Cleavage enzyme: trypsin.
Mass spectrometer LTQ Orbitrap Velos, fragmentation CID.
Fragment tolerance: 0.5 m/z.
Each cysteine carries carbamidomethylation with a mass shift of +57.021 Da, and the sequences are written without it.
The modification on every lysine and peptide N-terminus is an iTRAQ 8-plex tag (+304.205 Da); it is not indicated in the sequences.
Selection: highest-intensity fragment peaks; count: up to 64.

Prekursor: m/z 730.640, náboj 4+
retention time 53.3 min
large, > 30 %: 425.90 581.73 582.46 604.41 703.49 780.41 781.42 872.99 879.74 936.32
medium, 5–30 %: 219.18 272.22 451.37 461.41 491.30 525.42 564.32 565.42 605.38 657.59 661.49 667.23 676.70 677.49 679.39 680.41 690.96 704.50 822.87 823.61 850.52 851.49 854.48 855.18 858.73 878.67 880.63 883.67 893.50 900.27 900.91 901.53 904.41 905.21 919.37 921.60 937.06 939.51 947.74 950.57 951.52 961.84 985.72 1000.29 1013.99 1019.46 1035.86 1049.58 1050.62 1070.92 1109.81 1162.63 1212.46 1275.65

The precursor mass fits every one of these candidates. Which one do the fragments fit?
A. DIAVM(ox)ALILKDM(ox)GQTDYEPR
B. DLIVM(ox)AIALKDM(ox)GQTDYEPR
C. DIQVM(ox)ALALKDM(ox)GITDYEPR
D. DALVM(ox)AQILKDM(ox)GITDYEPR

Best fit: D
Matches (b and y ions) = 14 for A, 7 for B, 16 for C and 26 for D.

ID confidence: 99%
Fragment ions: y2 = 272.22; b5^2+ = 425.90; b2 = 491.30; y4 = 564.32; y4 iso1 = 565.42; b3 = 604.41; b3 iso1 = 605.38; y14^3+ = 667.23; y5 = 679.39; y5 iso1 = 680.41; y15^3+ = 690.96; b4 = 703.49; b4 iso1 = 704.50; y6 = 780.41; y6 iso1 = 781.42; y11^2+ = 822.87; b5 = 850.52; b5 iso1 = 851.49; b10^2+ = 854.48; y12^2+ = 879.74; y7 = 893.50; b6 = 921.60; y13^2+ = 936.32; y8 = 950.57; y8 iso1 = 951.52; b12^2+ = 985.72; y14^2+ = 1000.29; b13^2+ = 1013.99; y15^2+ = 1035.86; b7 = 1049.58; b7 iso1 = 1050.62; b14^2+ = 1070.92; b8 = 1162.63; y10 = 1212.46; b9 = 1275.65